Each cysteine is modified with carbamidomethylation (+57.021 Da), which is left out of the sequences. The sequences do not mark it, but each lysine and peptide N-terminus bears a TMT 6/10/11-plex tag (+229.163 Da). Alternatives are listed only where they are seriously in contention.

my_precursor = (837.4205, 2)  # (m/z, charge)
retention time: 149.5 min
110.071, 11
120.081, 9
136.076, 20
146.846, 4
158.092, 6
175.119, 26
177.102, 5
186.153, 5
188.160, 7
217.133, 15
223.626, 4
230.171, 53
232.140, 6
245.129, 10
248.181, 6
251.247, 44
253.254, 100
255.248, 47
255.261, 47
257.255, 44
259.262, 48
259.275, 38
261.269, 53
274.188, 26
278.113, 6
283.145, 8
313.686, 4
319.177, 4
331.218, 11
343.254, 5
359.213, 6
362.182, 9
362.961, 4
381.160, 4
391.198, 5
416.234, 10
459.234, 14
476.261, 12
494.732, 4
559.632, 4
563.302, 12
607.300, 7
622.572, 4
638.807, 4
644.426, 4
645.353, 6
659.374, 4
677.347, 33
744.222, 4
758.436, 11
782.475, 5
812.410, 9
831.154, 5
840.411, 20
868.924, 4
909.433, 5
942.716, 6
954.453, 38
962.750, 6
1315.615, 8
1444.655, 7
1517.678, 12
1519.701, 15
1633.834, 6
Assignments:
120.081,immonium F
136.076,immonium Y
158.092,y1-NH3
175.119,y1
230.171,intact tag
232.140,y2
331.218,a1
359.213,b1
362.182,y3-NH3
391.198,int. YNL
416.234,b2
459.234,y4-NH3
476.261,y4
563.302,b3
607.300,y5
677.347,b4
812.410,a5
840.411,b5
954.453,b6
1315.615,y11
Top candidate: EGFNYNLMPFGR
Confidence: confident
Next best: none found
Molecular formula: C74[13C]4H113N18[15N]O20S; Calculated mass: 1672.8235 Da; Precursor error: +1.8 ppm; Matched intensity: 32%; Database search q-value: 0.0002; Protein match: Poly [ADP-ribose] polymerase (MGAL_10B032600, A0A8B6CYA7); Position in protein: 1643-1654; Species: Mytilus galloprovincialis; Precursor neutral mass: 1672.826 Da

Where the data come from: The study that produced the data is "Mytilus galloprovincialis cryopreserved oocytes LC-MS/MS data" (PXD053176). Sample: Mytilus galloprovincialis. Conditions of this sample: material: oocytes; multiplexed conditions: seawater control, DMSO 1.5 M, ethylene glycol 1.5 M, each cryoprotectant with flash freezing or monitored slow freezing; fraction: 6. The digestion used trypsin. The data come from LTQ Orbitrap Elite.